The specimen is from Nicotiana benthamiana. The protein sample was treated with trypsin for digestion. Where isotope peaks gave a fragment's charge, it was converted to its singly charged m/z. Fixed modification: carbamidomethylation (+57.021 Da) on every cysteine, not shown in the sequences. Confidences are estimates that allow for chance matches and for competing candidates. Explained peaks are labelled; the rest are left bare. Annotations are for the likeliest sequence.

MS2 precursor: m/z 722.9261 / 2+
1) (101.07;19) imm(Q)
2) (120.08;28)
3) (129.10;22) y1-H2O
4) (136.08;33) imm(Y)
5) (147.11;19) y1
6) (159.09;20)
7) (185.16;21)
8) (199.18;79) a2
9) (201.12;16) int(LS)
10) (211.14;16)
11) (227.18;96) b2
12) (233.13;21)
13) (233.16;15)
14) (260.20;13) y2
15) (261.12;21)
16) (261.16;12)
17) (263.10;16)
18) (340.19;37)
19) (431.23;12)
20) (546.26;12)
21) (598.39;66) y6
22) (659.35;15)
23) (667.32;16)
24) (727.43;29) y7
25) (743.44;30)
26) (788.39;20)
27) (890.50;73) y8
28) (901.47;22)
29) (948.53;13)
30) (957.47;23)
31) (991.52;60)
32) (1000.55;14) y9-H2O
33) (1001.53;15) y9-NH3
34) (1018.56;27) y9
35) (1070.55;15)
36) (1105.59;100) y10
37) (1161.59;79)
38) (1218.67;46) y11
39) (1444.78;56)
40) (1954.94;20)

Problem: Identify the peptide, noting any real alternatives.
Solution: LLLSQYEPAGILK
Probability: 99%

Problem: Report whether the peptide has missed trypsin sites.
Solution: No missed cleavages.

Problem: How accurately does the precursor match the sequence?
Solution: Computed m/z 722.9241, giving +2.7 ppm error.

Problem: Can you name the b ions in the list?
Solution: b2.